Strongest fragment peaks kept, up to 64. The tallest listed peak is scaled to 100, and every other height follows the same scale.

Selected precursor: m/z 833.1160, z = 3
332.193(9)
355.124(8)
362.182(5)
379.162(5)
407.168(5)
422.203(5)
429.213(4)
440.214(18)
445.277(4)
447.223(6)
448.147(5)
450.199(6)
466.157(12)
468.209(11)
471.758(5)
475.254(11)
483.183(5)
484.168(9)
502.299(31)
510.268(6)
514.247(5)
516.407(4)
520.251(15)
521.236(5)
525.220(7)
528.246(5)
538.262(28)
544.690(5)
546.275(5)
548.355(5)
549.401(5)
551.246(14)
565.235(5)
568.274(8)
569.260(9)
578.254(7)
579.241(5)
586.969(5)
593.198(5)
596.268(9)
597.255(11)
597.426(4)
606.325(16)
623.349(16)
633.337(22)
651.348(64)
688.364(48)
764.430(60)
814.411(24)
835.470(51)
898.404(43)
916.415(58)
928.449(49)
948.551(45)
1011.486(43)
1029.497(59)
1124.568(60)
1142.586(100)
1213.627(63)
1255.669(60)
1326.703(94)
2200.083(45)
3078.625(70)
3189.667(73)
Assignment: TNYIGTEHILLAIIQEGEGIANK, high, 90%
Mods: none; Formula: C111H181N29O36; Monoisotopic mass: 2496.3224 Da; Precursor error: +1.5 ppm; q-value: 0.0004; Organism: Clostridioides difficile; Observed mass: 2496.326 Da; Order taken from the database: T1-Y3, I4-H8, I13-E16, G17-E18, A21-K23
Assigned peaks:
  332.193 y3
  379.162 b3
  445.277 y4
  450.199 b8-NH3(2+)
  502.299 y5
  688.364 y7
  898.404 b8-H2O
  916.415 b8
  1011.486 b9-H2O
  1029.497 b9
  1124.568 b10-H2O
  1142.586 b10
  1255.669 b11
  1326.703 b12

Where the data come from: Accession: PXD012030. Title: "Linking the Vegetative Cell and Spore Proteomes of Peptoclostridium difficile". Derived from Clostridioides difficile 630. Sample details: strain: 630; method: 15N metabolic labelling; ZIC-HILIC fractionation; nanoLC FT-ICR MS/MS. The digesting enzyme was trypsin.